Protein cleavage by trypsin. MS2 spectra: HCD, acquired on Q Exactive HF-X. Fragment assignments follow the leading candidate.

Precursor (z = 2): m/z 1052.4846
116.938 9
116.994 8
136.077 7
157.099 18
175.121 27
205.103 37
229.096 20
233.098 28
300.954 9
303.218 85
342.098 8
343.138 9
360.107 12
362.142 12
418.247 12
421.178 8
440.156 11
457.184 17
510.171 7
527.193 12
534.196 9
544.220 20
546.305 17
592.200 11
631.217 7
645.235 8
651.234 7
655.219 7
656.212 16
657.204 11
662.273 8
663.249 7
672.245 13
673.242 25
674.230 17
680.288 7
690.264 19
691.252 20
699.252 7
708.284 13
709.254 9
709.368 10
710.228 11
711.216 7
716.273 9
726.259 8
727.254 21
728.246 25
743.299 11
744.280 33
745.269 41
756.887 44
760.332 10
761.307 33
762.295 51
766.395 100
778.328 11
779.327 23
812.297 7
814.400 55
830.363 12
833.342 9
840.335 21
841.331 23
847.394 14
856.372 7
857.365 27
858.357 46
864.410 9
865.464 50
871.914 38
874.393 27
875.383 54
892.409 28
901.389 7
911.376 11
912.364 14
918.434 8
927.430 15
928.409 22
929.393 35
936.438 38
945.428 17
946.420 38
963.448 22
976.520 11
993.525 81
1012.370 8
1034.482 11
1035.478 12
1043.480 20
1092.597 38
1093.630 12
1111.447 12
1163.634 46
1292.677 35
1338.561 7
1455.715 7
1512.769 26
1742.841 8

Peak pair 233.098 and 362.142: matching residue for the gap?
gap=129.044; residue=glutamate (E); residue mass=129.043

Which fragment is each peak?
y6 at 766.40, y2 at 303.22, y8 at 993.53, y14^2+ at 814.40, y7 at 865.46, y10 at 1163.63, y13^2+ at 756.89, y15^2+ at 871.91, y9 at 1092.60, y16^2+ at 936.44, a2 at 205.10, y11 at 1292.68, b2 at 233.10, y1 at 175.12, y13 at 1512.77, precursor-18^2+ at 1043.48, internal-VG at 157.10, y4 at 546.31, y16-18^2+ at 927.43, internal-EN(+0.98)D at 360.11, y3 at 418.25, b10 at 1111.45, b3 at 362.14, b5 at 592.20, y5 at 709.37, b9 at 1012.37, internal-GYEA at 421.18, internal-EN(+0.98)D-18 at 342.10, b12 at 1338.56, Imm-Y at 136.08, b6-18 at 631.22

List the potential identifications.
1. TMEN(+0.98)DGYEAVQVGYQDKR 99%

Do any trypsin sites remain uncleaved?
1 left uncut: after K17.

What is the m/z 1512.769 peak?
m/z 1512.769, ion y13, the last 13 residues (GYEAVQVGYQDKR), charge 1+.